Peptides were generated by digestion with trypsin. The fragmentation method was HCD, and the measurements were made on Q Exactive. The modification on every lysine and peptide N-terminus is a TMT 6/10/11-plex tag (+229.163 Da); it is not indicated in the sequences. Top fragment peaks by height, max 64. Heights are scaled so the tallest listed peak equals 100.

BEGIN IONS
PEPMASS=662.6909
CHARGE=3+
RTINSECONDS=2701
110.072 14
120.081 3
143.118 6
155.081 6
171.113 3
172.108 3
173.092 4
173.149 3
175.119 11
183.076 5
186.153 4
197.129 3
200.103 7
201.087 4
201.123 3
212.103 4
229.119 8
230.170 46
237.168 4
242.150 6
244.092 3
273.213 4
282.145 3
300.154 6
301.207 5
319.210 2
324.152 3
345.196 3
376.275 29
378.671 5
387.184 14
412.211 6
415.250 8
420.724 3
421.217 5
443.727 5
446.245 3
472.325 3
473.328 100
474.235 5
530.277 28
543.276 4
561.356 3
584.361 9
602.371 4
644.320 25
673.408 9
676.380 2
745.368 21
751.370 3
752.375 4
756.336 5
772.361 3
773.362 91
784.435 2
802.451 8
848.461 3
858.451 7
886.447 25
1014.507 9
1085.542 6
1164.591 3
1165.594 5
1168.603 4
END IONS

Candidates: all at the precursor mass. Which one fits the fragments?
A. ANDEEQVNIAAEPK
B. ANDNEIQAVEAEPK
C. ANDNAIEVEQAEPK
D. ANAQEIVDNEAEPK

The answer is B. Series b and y, matched ions: 8 for A, 14 for B, 9 for C and 8 for D.

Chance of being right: 99%
Interpreted peaks: [(143.12, "internal-AV-CO"), (171.11, "internal-AV"), (172.11, "internal-QA-CO"), (173.09, "internal-EA-CO"), (183.08, "internal-EA-H2O"), (200.10, "internal-QA"), (201.09, "internal-EA"), (201.12, "internal-VE-CO"), (229.12, "internal-VE"), (230.17, "cleaved tag"), (237.17, "y2²⁺"), (242.15, "internal-IQ"), (244.09, "internal-NE"), (273.21, "a1"), (282.15, "internal-AVE-H2O"), (300.15, "internal-AVE"), (301.21, "b1"), (376.28, "y1"), (415.25, "b2"), (473.33, "y2"), (530.28, "b3"), (584.36, "y3-H2O"), (602.37, "y3"), (644.32, "b4"), (673.41, "y4"), (745.37, "a5"), (756.34, "b5-NH3"), (773.36, "b5"), (784.44, "y5-H2O"), (802.45, "y5"), (858.45, "a6"), (886.45, "b6"), (1014.51, "b7"), (1085.54, "b8")]